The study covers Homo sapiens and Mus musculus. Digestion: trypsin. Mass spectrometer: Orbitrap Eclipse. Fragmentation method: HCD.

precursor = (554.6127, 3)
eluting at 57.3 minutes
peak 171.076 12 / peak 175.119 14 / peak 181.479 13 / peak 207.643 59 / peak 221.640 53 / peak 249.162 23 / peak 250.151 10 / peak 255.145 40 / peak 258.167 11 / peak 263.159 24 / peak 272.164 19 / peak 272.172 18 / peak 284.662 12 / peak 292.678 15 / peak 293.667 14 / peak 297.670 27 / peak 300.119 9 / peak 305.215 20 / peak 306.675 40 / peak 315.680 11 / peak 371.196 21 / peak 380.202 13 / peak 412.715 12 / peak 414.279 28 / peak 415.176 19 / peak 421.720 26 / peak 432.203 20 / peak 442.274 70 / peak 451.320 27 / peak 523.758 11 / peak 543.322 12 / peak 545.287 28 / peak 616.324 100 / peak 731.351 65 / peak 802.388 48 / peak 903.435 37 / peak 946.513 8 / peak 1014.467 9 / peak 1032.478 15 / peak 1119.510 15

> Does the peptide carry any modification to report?
Yes, it is modified: a TMTpro tag on the N-terminus and carbamidomethylation on C10.

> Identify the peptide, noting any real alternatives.
[TMTpro]-HTSETADALC[Carbamidomethyl]PR
Assignment confidence: 99%
Not ruled out: none

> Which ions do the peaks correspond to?
175.119 (y(1)+), 221.640 (b(1)++), 255.145 (y(2)-NH3+), 263.159 (b(2)-H2O++), 272.164 (b(2)++), 272.172 (y(2)+), 305.215 (whole tag), 306.675 (b(3)-H2O++), 315.680 (b(3)++), 371.196 (b(4)-H2O++), 380.202 (b(4)++), 414.279 (a(1)+), 415.176 (y(3)-NH3+), 421.720 (b(5)-H2O++), 432.203 (y(3)+), 442.274 (b(1)+), 523.758 (b(7)++), 543.322 (b(2)+), 545.287 (y(4)+), 616.324 (y(5)+), 731.351 (y(6)+), 802.388 (y(7)+), 903.435 (y(8)+), 1014.467 (y(9)-H2O+), 1032.478 (y(9)+), 1119.510 (y(10)+)

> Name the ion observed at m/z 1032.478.
That's y(9)+ at m/z 1032.478, in other words the last 9 residues (ETADALCPR), charge 1+.

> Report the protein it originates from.
Isoleucine--tRNA ligase, mitochondrial (Iars2, Q8BIJ6, Mus musculus), residues 993 to 1004.

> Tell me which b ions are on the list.
b1, b2, b3, b4 and b7.